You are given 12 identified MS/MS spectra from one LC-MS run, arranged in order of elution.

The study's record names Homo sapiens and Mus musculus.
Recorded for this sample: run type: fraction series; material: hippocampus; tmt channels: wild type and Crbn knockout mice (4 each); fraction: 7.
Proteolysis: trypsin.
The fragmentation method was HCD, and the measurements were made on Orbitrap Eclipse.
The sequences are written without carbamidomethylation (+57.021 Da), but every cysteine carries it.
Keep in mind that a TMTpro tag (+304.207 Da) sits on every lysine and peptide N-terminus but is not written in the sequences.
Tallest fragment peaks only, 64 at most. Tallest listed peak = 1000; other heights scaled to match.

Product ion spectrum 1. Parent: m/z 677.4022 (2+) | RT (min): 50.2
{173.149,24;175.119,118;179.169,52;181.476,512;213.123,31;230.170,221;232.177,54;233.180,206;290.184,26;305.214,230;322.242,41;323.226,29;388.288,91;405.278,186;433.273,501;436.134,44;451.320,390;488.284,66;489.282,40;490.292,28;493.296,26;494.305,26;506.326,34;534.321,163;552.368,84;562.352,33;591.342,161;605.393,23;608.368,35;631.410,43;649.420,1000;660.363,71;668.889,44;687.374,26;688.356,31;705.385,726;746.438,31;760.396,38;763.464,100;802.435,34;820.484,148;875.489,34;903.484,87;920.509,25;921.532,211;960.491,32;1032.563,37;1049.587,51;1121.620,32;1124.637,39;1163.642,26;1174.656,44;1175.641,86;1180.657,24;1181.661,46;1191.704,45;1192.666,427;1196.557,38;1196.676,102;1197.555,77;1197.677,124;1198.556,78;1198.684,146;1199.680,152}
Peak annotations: 305.214 is tag ion; 405.278 is a1; 433.273 is b1; 451.320 is y1; 506.326 is a2; 534.321 is b2; 552.368 is y2; 591.342 is b3; 631.410 is y3-H2O; 649.420 is y3; 668.889 is prec-NH3²⁺; 687.374 is b4-H2O; 688.356 is b4-NH3; 705.385 is b4; 746.438 is y4-NH3; 763.464 is y4; 802.435 is b5; 820.484 is y5; 875.489 is a6; 903.484 is b6; 921.532 is y6
Possible peptides:
1. QTGNPTK (prob. 99%)

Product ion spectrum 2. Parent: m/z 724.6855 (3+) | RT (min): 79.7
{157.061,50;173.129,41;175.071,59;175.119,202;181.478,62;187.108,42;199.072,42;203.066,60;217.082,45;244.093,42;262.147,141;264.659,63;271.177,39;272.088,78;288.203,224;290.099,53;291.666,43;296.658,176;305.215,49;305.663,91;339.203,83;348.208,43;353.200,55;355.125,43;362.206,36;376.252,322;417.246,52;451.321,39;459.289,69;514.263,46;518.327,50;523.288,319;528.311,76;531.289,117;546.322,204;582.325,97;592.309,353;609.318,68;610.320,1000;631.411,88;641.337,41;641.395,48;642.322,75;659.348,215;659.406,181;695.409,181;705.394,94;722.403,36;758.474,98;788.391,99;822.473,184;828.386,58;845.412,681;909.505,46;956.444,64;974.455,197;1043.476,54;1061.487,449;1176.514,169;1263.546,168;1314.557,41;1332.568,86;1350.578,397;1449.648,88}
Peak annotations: 157.061 is int SS-H2O; 175.071 is int SS; 175.119 is y1; 187.108 is int VS; 199.072 is int SE-H2O; 203.066 is int SD; 217.082 is int SE; 244.093 is int NE; 271.177 is y2-NH3; 272.088 is int SSD-H2O; 288.203 is y2; 290.099 is int SSD; 305.215 is tag ion; 376.252 is b1; 417.246 is y3; 459.289 is b2-CH4SO; 514.263 is y4-NH3; 523.288 is b2; 531.289 is y4; 546.322 is b3-CH4SO; 582.325 is a3; 592.309 is b3-H2O; 610.320 is b3; 641.337 is y5-H2O; 642.322 is y5-NH3; 659.348 is y5; 659.406 is b4-CH4SO; 705.394 is b4-H2O; 758.474 is b5-CH4SO; 788.391 is y6; 822.473 is b5; 828.386 is y7-NH3; 845.412 is y7; 909.505 is b6; 956.444 is y8-H2O; 974.455 is y8; 1043.476 is y9-H2O; 1061.487 is y9; 1176.514 is y10; 1263.546 is y11; 1332.568 is y12-H2O; 1350.578 is y12; 1449.648 is y13
Possible peptides:
1. AM(+15.99)SLVSSDSEGEQNELR (prob. 99%)

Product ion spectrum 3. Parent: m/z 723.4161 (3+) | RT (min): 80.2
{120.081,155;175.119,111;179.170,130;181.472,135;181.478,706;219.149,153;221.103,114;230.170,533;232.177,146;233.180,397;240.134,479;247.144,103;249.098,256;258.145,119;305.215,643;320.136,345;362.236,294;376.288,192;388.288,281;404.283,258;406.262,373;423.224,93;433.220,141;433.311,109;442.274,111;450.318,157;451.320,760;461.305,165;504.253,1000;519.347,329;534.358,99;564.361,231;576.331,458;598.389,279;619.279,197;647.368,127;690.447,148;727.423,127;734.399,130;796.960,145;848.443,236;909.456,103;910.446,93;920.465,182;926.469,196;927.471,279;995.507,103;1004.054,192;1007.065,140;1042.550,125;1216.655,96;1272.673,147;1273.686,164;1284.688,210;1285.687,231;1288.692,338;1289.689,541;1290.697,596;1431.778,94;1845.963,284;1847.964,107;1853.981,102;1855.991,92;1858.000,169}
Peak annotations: 305.215 is tag ion; 362.236 is b1; 433.311 is a2; 451.320 is y1; 461.305 is b2; 576.331 is b3; 647.368 is b4; 734.399 is b5; 796.960 is y9²⁺; 920.465 is b7
Possible peptides:
1. GVDASGETTYKK (prob. 99%)

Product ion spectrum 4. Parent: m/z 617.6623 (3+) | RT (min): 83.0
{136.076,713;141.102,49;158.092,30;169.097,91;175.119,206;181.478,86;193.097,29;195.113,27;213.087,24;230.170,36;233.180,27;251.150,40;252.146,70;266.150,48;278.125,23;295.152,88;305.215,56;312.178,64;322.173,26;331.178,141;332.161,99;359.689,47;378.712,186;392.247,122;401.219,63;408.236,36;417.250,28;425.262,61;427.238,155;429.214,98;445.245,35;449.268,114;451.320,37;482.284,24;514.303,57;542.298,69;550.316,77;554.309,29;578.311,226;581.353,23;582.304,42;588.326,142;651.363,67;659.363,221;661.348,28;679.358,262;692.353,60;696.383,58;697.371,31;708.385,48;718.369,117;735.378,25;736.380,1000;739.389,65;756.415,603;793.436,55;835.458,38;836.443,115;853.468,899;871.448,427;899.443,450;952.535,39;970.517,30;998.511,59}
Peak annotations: 136.076 is imm. Y; 141.102 is int PA-CO; 158.092 is y1-NH3; 169.097 is int PA; 175.119 is y1; 195.113 is int PP; 251.150 is int LH; 266.150 is int PPA; 295.152 is y2-NH3; 305.215 is tag ion; 312.178 is y2; 332.161 is int PAY; 378.712 is y6²⁺; 392.247 is b1; 408.236 is y3-NH3; 425.262 is y3; 427.238 is y7²⁺; 429.214 is int PPAY; 445.245 is int PAYL; 449.268 is b2; 542.298 is int PPAYL; 550.316 is a3; 578.311 is b3; 582.304 is int PAYLH; 588.326 is y4; 651.363 is a4; 659.363 is y5; 661.348 is b4-H2O; 679.358 is b4; 708.385 is a5; 718.369 is b5-H2O; 736.380 is b5; 739.389 is y6-NH3; 756.415 is y6; 836.443 is y7-NH3; 853.468 is y7; 871.448 is a6; 899.443 is b6; 952.535 is y8; 970.517 is a7; 998.511 is b7
Possible peptides:
1. SGETGYVPPAYLHR (prob. 99%)

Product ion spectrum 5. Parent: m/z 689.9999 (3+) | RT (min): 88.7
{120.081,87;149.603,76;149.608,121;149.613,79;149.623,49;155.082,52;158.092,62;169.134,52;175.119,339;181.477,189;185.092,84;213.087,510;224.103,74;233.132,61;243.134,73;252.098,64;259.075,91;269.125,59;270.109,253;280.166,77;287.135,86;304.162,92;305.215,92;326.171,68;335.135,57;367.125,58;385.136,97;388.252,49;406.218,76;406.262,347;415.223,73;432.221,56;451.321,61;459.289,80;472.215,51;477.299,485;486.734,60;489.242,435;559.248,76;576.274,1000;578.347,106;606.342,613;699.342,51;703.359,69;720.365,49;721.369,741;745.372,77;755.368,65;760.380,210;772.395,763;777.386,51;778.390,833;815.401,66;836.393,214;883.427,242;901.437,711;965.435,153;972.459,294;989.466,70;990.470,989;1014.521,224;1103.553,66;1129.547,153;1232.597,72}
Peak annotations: 155.082 is int GP; 158.092 is y1-NH3; 175.119 is y1; 185.092 is int PD-CO; 213.087 is int PD; 243.134 is int LE; 270.109 is int DGP; 287.135 is y2-NH3; 304.162 is y2; 305.215 is tag ion; 326.171 is int PDL; 385.136 is int DGPD; 406.262 is b1; 432.221 is y3; 459.289 is b2-H2O; 472.215 is y4-NH3; 477.299 is b2; 489.242 is y4; 559.248 is y5-NH3; 576.274 is y5; 578.347 is a3; 606.342 is b3; 703.359 is b4-H2O; 721.369 is b4; 760.380 is b5-H2O; 772.395 is y7-CH4SO; 778.390 is b5; 836.393 is y7; 901.437 is y8-CH4SO; 965.435 is y8; 972.459 is b7-H2O; 990.470 is b7; 1014.521 is y9-CH4SO; 1103.553 is b8; 1129.547 is y10-CH4SO; 1232.597 is b9
Possible peptides:
1. TAEDGPDLEM(+15.99)LSGQER (prob. 99%)

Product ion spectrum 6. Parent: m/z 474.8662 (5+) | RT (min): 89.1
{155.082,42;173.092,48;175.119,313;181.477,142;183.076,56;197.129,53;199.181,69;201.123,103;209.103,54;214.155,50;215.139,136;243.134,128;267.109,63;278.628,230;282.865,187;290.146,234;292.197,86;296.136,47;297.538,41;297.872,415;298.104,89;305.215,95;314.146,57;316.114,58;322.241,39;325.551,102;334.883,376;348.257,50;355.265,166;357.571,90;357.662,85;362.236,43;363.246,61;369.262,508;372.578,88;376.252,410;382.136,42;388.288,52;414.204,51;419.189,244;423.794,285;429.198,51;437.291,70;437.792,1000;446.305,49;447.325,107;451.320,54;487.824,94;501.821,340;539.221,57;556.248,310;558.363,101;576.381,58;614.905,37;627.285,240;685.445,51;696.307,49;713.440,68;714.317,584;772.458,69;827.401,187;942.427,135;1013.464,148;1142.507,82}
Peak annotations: 175.119 is y1; 201.123 is int IS; 209.103 is int AH; 215.139 is int LE-CO; 243.134 is int LE; 267.109 is int HE; 278.628 is y4²⁺; 290.146 is y2; 292.197 is b2³⁺; 296.136 is int SAH; 298.104 is int EAD-H2O; 305.215 is tag ion; 314.146 is y5²⁺; 316.114 is int EAD; 334.883 is b3³⁺; 357.662 is y6²⁺; 369.262 is b1²⁺; 372.578 is b4³⁺; 382.136 is int HED; 414.204 is y7²⁺; 419.189 is y3; 429.198 is int LEAD; 437.792 is b2²⁺; 501.821 is b3²⁺; 539.221 is y4-NH3; 556.248 is y4; 558.363 is b4²⁺; 614.905 is b5²⁺; 627.285 is y5; 696.307 is y6-H2O; 714.317 is y6; 772.458 is b8²⁺; 827.401 is y7; 942.427 is y8; 1013.464 is y9; 1142.507 is y10
Possible peptides:
1. KHQLLEADISAHEDR (prob. 99%)

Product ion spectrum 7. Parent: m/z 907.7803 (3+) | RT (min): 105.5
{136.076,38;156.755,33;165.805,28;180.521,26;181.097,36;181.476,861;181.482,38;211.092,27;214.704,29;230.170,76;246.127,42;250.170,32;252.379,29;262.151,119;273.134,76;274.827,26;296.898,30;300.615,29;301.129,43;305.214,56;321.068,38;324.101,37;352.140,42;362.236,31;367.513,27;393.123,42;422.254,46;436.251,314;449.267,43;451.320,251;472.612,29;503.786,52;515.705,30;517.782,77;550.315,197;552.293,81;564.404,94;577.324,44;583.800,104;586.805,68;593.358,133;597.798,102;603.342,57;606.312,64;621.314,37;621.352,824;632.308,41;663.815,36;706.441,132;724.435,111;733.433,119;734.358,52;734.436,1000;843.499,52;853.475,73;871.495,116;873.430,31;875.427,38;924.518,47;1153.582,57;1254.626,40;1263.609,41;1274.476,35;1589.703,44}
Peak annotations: 136.076 is imm. Y; 273.134 is int HY-CO; 301.129 is int HY; 305.214 is tag ion; 321.068 is int CC; 324.101 is int YC; 362.236 is b1; 436.251 is b6²⁺; 449.267 is b2; 451.320 is y1; 517.782 is b7²⁺; 550.315 is b3; 564.404 is y2; 593.358 is a4; 597.798 is b8²⁺; 603.342 is b4-H2O; 621.352 is b4; 706.441 is a5; 724.435 is y3; 734.358 is b10²⁺; 734.436 is b5; 843.499 is a6; 853.475 is y4; 871.495 is b6; 924.518 is y5; 1153.582 is y7; 1254.626 is y8
Possible peptides:
1. GSTALHYCCLTDNAECLK (prob. 99%)

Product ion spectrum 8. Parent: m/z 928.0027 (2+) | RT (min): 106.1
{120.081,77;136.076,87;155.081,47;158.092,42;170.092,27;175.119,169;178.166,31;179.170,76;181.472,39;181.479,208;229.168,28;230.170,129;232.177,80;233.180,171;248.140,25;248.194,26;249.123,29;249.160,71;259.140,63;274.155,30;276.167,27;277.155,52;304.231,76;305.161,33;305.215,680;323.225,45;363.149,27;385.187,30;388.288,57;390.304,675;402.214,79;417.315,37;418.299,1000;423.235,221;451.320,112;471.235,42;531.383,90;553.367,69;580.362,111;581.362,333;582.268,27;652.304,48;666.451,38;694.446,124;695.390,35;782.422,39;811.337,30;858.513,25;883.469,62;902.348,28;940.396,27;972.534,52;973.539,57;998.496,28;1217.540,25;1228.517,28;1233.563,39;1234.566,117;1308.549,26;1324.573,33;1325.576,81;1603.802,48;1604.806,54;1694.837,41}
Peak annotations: 136.076 is imm. Y; 249.160 is int YL-CO; 277.155 is int YL; 305.215 is tag ion; 390.304 is a1; 418.299 is b1; 451.320 is y1; 553.367 is a2; 580.362 is y2; 581.362 is b2; 666.451 is a3; 694.446 is b3; 695.390 is y3; 782.422 is y4; 883.469 is y5; 972.534 is b5; 973.539 is b5+i; 998.496 is y6
Possible peptides:
1. IYLYDTSDEK (prob. 99%)

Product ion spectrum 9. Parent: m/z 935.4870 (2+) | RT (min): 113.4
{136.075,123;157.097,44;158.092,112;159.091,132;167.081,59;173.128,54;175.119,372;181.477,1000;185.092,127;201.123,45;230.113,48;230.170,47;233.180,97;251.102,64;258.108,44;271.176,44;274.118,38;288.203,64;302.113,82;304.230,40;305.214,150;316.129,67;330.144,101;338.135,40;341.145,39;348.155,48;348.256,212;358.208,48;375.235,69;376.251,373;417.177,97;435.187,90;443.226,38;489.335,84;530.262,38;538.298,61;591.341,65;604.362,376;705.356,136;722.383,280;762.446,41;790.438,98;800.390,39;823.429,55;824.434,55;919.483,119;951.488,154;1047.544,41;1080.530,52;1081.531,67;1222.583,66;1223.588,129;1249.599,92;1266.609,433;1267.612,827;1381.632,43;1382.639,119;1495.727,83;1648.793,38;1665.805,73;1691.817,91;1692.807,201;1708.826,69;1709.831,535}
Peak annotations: 136.075 is imm. Y; 157.097 is int PS-CO; 158.092 is y1-NH3; 159.091 is imm. W; 167.081 is int PS-H2O; 173.128 is int SL-CO; 175.119 is y1; 185.092 is int PS; 201.123 is int SL; 230.113 is int QT; 251.102 is int SY; 258.108 is int EQ; 271.176 is y2-NH3; 274.118 is int DW-CO; 288.203 is y2; 302.113 is int DW; 305.214 is tag ion; 316.129 is int WE; 330.144 is int PSY-H2O; 338.135 is int SYS; 348.155 is int PSY; 348.256 is a1; 358.208 is y3-NH3; 375.235 is y3; 376.251 is b1; 435.187 is int PSYS; 489.335 is b2; 538.298 is y4; 604.362 is b3; 705.356 is y6-NH3; 722.383 is y6; 762.446 is a4; 790.438 is b4; 823.429 is y7; 824.434 is y7+i; 919.483 is b5; 951.488 is y8; 1047.544 is b6; 1080.530 is y9; 1081.531 is y9+i; 1266.609 is y10; 1381.632 is y11; 1495.727 is b10
Possible peptides:
1. ALDWEQTPSYSLR (prob. 99%)

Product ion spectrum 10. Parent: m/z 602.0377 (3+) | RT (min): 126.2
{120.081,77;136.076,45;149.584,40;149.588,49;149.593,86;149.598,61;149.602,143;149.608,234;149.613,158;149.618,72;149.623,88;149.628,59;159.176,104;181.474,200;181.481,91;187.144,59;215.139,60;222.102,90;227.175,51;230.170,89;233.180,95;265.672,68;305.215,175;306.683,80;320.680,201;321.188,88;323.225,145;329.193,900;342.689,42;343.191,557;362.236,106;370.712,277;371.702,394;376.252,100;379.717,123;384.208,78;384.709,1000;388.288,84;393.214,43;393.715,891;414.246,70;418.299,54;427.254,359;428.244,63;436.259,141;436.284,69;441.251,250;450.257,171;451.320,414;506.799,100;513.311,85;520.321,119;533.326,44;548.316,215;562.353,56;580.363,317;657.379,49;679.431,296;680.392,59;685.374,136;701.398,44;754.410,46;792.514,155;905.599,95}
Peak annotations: 187.144 is int TI-CO; 215.139 is int TI; 227.175 is int IL; 305.215 is tag ion; 343.191 is b3²⁺; 362.236 is b1; 384.709 is b4-H2O²⁺; 393.715 is b4²⁺; 441.251 is b5-H2O²⁺; 450.257 is b5²⁺; 451.320 is y1; 506.799 is b6²⁺; 520.321 is a2; 548.316 is b2; 562.353 is y2-H2O; 580.363 is y2; 657.379 is a3; 679.431 is y3; 685.374 is b3; 792.514 is y4; 905.599 is y5
Possible peptides:
1. GWHTILIVEK (prob. 99%)

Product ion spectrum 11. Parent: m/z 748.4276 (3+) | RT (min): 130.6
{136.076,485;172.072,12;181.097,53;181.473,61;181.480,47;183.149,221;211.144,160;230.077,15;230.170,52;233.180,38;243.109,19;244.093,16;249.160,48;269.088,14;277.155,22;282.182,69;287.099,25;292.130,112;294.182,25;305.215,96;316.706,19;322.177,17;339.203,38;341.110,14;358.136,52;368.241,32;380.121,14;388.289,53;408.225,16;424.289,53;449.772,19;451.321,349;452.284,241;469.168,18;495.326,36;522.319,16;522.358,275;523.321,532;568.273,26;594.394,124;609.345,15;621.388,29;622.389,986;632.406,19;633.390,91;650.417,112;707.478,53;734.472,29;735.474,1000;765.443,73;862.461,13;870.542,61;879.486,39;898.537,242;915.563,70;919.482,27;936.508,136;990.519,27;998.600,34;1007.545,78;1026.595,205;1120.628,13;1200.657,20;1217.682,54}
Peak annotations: 136.076 is imm. Y; 172.072 is int GN; 183.149 is int PL-CO; 211.144 is int PL; 230.077 is int ND; 243.109 is int AGN; 244.093 is int DQ; 249.160 is int LY-CO; 277.155 is int LY; 282.182 is int PLA; 287.099 is int GND; 292.130 is int YQ; 305.215 is tag ion; 339.203 is int QPL; 358.136 is int NDQ; 424.289 is a1; 451.321 is y1; 452.284 is b1; 495.326 is a2; 522.358 is y2; 523.321 is b2; 568.273 is int PLAGND; 594.394 is a3; 609.345 is y9²⁺; 622.389 is b3; 632.406 is y3-H2O; 633.390 is y3-NH3; 650.417 is y3; 707.478 is a4; 735.474 is b4; 765.443 is y4; 862.461 is y5-NH3; 870.542 is a5; 879.486 is y5; 898.537 is b5; 919.482 is y6-NH3; 936.508 is y6; 990.519 is y7-NH3; 998.600 is a6; 1007.545 is y7; 1026.595 is b6; 1120.628 is y8; 1200.657 is y9-NH3; 1217.682 is y9
Possible peptides:
1. FAVLYQPLAGNDQAK (prob. 99%)

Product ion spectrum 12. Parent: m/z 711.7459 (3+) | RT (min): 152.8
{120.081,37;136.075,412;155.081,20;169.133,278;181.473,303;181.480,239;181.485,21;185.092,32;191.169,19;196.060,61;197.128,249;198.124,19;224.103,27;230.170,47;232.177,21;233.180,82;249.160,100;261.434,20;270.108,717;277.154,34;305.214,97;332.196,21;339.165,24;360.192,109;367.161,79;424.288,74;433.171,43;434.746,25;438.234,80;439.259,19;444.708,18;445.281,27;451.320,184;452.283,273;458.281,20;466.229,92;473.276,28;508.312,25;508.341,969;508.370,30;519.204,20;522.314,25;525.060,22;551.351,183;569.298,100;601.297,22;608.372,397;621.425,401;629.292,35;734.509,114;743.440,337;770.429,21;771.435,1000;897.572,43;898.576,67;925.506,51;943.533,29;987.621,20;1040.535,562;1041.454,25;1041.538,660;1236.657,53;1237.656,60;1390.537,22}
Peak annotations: 120.081 is imm. F; 136.075 is imm. Y; 155.081 is int PG; 169.133 is int PV-CO; 197.128 is int PV; 249.160 is int YL-CO; 270.108 is int PGD; 277.154 is int YL; 305.214 is tag ion; 360.192 is int PVY; 367.161 is int PGDP; 424.288 is a1; 433.171 is int YPGD; 451.320 is y1; 452.283 is b1; 466.229 is int PGDPV; 473.276 is int PVYL; 508.341 is y2; 551.351 is b2; 608.372 is b3; 621.425 is y3; 629.292 is int PGDPVY; 734.509 is y4; 743.440 is a4; 771.435 is b4; 897.572 is y5; 925.506 is b6; 1040.535 is b7; 1041.538 is b7+i; 1236.657 is b9; 1237.656 is b9+i
Possible peptides:
1. FVGYPGDPVYLLGK (prob. 99%)